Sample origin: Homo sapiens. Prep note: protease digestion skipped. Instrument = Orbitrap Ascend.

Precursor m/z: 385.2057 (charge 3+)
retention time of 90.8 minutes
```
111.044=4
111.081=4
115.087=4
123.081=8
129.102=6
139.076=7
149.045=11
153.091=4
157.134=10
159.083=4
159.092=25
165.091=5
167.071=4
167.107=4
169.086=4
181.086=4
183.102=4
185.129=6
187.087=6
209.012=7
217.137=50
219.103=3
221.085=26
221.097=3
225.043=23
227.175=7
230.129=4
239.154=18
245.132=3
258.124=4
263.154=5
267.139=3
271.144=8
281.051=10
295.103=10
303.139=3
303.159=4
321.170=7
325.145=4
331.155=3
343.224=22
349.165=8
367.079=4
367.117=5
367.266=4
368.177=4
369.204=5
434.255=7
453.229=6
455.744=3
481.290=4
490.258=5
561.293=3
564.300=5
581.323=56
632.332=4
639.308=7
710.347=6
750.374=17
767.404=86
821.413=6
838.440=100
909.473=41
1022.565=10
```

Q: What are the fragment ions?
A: {"434.26": "y3", "581.32": "y4", "767.40": "y5", "838.44": "y6", "909.47": "y7", "1022.57": "y8", "245.13": "b2", "129.10": "y1-H2O", "564.30": "y4-NH3", "750.37": "y5-NH3", "821.41": "y6-NH3", "217.14": "a2", "157.13": "int(LA-CO)", "185.13": "int(LA)", "230.13": "int(AW-CO)", "258.12": "int(AW)", "490.26": "int(WFR)", "561.29": "int(AWFR)", "159.09": "imm W"}

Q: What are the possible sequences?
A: MLAAWFRMK
Posterior probability: 0.99
Close rivals: -